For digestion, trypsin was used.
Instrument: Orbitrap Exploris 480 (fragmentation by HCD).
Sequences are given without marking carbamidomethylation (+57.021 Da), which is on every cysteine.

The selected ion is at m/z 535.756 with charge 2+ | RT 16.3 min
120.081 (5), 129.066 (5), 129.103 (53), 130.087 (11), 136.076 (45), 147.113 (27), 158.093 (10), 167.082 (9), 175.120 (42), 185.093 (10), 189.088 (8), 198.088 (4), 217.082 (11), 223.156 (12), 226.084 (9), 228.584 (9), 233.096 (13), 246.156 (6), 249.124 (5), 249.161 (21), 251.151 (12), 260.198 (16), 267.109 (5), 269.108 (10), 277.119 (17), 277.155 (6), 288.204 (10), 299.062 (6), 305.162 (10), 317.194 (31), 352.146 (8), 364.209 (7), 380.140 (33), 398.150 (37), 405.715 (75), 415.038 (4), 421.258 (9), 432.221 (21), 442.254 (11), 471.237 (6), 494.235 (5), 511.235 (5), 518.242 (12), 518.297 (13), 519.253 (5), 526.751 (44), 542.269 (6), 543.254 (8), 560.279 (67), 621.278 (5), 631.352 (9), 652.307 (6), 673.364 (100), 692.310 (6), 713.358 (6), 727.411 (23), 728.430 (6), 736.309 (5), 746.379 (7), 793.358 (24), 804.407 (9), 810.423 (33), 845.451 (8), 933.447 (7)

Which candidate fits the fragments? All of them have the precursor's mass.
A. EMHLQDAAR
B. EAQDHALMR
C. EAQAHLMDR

A, namely EMHLQDAAR. b and y ions matched: 11 for A, 2 for B and 2 for C.

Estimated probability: 0.99
Ion assignments:
158.093  y1-NH3
175.120  y1
223.156  int HL-CO
233.096  a2
246.156  y2
251.151  int HL
269.108  int MH
317.194  y3
380.140  b3-H2O
398.150  b3
405.715  y7^2
432.221  y4
471.237  y8^2
494.235  int HLQD
511.235  b4
526.751  precursor-H2O^2
542.269  y5-H2O
543.254  y5-NH3
560.279  y5
621.278  b5-H2O
673.364  y6
736.309  b6-H2O
810.423  y7